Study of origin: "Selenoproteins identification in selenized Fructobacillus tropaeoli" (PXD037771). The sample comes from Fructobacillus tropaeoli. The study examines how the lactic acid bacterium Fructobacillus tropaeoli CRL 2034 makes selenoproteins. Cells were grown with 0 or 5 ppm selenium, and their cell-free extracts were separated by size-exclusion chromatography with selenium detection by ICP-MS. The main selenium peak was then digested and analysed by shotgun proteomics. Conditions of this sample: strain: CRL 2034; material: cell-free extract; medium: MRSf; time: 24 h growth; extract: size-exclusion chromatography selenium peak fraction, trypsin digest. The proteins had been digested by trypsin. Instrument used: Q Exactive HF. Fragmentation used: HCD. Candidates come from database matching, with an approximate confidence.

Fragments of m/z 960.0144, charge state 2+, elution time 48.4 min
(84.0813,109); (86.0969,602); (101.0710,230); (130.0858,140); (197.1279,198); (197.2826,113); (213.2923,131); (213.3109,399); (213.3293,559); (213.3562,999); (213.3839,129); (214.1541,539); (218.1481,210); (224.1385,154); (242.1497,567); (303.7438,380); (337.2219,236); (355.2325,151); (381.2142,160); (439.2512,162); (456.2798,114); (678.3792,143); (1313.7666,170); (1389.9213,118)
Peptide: QIITQASQQGVSPVTYAK
Certainty: fairly high
Modifications: none; Elemental formula: C84H139N23O28; Precursor mass error: -0.9 ppm; Matched intensity: 55%; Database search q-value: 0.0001; Measured neutral mass: 1918.014 Da
Peak labels:
84.0813  imm(K-17)
86.0969  imm(L/I)
101.0710  a1
130.0858  y1-17
197.1279  int PV
214.1541  a2
218.1481  y2
224.1385  b2-18
242.1497  b2
337.2219  b3-18
355.2325  b3
381.2142  y3
439.2512  b4-17
456.2798  b4
678.3792  y6